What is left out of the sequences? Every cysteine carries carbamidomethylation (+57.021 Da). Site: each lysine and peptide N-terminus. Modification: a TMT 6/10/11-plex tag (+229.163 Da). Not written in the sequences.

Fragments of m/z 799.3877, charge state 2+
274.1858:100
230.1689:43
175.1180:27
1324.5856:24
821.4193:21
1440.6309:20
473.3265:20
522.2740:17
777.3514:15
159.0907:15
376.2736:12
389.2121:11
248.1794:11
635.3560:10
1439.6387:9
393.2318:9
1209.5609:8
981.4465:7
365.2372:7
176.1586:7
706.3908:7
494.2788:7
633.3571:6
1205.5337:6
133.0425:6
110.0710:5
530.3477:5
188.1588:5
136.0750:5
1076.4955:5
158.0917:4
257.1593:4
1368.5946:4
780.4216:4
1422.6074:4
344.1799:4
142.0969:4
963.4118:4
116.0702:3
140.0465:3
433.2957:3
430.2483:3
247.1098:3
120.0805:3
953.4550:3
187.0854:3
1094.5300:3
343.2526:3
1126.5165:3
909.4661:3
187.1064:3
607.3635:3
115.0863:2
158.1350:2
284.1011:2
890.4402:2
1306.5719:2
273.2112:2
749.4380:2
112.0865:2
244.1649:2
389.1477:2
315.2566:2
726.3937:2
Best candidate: YELADCLDDVR
Confidence: near certain
PTMs: only the fixed ones
Calculated mass: 1596.7657 Da
Error: -3.0 ppm
Matched intensity: 66%
Bonds covered: 10 of 10
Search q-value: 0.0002
Order not shown by the fragments: none
Assignments: [(112.09, "immonium R-NH3"), (133.04, "immonium C(cam)"), (136.08, "immonium Y"), (158.09, "y1-NH3"), (175.12, "y1"), (230.17, "intact tag"), (257.16, "y2-NH3"), (274.19, "y2"), (365.24, "a1"), (389.15, "int DCL"), (389.21, "y3"), (393.23, "b1"), (494.28, "a2"), (522.27, "b2"), (607.36, "a3"), (635.36, "b3"), (706.39, "b4"), (777.35, "y6"), (821.42, "b5"), (953.46, "a6"), (963.41, "y8"), (981.45, "b6"), (1076.50, "y9"), (1094.53, "b7"), (1205.53, "y10"), (1209.56, "b8"), (1306.57, "b9-H2O"), (1324.59, "b9")]

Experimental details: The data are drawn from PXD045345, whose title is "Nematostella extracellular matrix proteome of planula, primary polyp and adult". The sample under study is from Nematostella vectensis. Conditions of this sample: material: decellularized mesoglea (extracellular matrix). The proteins underwent trypsin digestion. Measured on Q Exactive.